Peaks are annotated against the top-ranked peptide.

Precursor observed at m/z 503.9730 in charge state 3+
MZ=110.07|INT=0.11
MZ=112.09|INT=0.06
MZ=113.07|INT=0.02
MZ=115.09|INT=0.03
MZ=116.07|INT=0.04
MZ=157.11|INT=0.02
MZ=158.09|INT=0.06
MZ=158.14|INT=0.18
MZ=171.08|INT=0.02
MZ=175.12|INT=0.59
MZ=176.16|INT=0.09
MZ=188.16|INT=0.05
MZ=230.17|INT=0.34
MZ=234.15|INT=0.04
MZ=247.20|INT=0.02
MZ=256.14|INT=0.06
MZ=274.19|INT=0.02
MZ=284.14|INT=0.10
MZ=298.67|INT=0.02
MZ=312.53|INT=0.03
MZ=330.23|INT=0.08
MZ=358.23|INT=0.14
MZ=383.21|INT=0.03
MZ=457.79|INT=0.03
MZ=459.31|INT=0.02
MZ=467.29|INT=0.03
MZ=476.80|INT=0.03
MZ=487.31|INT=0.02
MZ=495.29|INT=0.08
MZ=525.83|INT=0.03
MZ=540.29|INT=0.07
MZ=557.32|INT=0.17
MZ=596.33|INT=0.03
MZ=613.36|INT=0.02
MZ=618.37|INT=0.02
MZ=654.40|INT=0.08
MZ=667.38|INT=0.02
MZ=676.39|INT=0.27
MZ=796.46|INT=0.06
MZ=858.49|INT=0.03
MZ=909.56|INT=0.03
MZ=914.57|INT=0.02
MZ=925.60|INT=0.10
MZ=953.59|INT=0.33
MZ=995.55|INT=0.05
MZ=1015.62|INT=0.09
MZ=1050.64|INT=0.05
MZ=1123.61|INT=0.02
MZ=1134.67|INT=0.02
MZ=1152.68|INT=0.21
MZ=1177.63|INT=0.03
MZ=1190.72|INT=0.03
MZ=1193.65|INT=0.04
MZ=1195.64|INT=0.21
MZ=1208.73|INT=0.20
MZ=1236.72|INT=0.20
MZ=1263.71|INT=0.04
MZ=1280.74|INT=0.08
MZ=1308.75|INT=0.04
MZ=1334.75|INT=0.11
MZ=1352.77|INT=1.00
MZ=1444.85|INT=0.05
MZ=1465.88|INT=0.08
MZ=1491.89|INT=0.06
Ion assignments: y_1 at 175.12; y_2 at 274.19; y_4 at 557.32; y_5 at 914.57; y_5²⁺ at 457.79; y_6 at 1015.62; y_7 at 1152.68; b_1 at 358.23; b_2 at 495.29; b_3 at 596.33; b_3²⁺ at 298.67; b_4 at 953.59; b_5 at 1050.64; b_5²⁺ at 525.83; b_6 at 1236.72; y_1-H2O at 157.11; y_1-NH3 at 158.09; y_4-NH3 at 540.29; y_7-H2O at 1134.67; a_1 at 330.23; a_2 at 467.29; a_4 at 925.60; a_6 at 1208.73; int(PWV) at 383.21; imm(H) at 110.07; imm(R-NH3) at 112.09; whole tag at 230.17
Possible sequences:
  [TMT6plex]-QHTK[TMT6plex]PWVR | 99%
Modifications: a TMT 6/10/11-plex tag on the N-terminus and a TMT 6/10/11-plex tag on K4
Calculated mass: 1508.8982 Da
Mass error: -0.7 ppm
Matched intensity: 50%
Bond coverage: 7 of 7
Precursor neutral mass: 1508.897 Da

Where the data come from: Sample origin: Nematostella vectensis. Protein digestion was performed with trypsin. The mass spectrometer was Q Exactive.